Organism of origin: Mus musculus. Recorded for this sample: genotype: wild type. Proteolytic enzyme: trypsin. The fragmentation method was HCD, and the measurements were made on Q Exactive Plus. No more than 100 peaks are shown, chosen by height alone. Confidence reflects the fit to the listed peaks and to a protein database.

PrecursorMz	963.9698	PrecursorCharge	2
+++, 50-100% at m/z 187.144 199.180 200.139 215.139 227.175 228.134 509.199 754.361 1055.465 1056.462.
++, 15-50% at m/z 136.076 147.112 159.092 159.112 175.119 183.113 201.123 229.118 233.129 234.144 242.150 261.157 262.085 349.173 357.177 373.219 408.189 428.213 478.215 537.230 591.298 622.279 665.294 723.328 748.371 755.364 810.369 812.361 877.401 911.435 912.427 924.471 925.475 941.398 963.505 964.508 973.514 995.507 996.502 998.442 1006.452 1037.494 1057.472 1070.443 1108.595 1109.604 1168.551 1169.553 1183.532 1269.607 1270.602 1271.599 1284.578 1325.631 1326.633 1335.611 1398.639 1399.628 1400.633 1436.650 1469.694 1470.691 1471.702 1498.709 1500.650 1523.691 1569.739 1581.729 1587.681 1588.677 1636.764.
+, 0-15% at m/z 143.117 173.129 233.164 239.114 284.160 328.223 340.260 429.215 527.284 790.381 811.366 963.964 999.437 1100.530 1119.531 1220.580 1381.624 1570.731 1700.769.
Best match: LILSTDTLEEFQEM(ox)NK
How sure: high
Formula: C83H135N19O31S; Mass error: -2.2 ppm; Matched intensity: 26%; Bonds covered: 13 of 15; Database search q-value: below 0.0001; Protein: Ubiquinol-cytochrome c reductase complex assembly factor 2 (Uqcc2, Q9CQY6); Position in protein: 90-105; Organism: Mus musculus; Residues whose order the peaks leave open: T5-D6
Peak labels:
mz,ion
147.112,y1
261.157,y2
408.189,y3
537.230,y4
665.294,y5
812.361,y6
941.398,y7
1070.443,y8
1183.532,y9
1284.578,y10
1500.650,y12
1587.681,y13
1700.769,y14
227.175,b2
340.260,b3
877.401,y7-CH4SO
1006.452,y8-CH4SO
1119.531,y9-CH4SO
1220.580,y10-CH4SO
1335.611,y11-CH4SO
1436.650,y12-CH4SO
1523.691,y13-CH4SO
1636.764,y14-CH4SO
199.180,a2
1588.677,y13 13C
Probably mixed in: NLEAVETLGSTSTIC(cam)SDK (2+, m/z 962.96): b2 228.134, y3 349.173, b3 357.177, b4 428.213, y4 509.199, b5 527.284, y7 810.369, y9 998.442, y10 1055.465, y11 1168.551, y12 1269.607, y13 1398.639